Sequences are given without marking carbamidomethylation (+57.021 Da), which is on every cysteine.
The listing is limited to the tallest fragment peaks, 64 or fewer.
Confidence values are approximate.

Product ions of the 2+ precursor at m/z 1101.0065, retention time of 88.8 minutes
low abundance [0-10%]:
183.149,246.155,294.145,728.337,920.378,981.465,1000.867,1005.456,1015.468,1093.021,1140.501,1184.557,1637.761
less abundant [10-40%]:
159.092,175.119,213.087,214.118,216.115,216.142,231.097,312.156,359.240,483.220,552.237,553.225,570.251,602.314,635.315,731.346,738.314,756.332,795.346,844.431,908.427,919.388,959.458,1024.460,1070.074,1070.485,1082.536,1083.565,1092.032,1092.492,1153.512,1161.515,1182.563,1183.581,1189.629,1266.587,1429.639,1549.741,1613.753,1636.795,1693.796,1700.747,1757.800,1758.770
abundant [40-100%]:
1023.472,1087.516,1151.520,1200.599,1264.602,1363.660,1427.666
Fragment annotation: {"175.119": "y1", "246.155": "y2", "359.240": "y3", "635.315": "y5", "795.346": "y6", "908.427": "y7", "1023.472": "y8", "1151.520": "y9", "1264.602": "y10", "1427.666": "y11", "1613.753": "y12", "1700.747": "y13", "1757.800": "y14", "231.097": "b2", "731.346": "y6-64", "844.431": "y7-64", "959.458": "y8-64", "1005.456": "y8-18", "1087.516": "y9-64", "1200.599": "y10-64", "1363.660": "y11-64", "1549.741": "y12-64", "1693.796": "y14-64", "213.087": "b2-18", "312.156": "b3-18", "483.220": "b5-18", "570.251": "b6-18", "756.332": "b7-18", "919.388": "b8-18", "920.378": "b8-17", "1161.515": "b10-17", "1092.492": "p-17^2", "214.118": "int(VN)", "159.092": "immonium W"}
ID: ETVNGSWYIQDLCEM(+15.99)LAR [high]
PTMs: oxidation on M15
Matched intensity: 67%
Organism: Mus musculus
Neutral mass: 2199.998 Da

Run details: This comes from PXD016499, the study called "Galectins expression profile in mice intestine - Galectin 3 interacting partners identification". The sample is from Mus musculus. Recorded for this sample: strain: C57BL/6; material: jejunum enterocytes. Proteins were proteolysed with trypsin. Fragmented by HCD.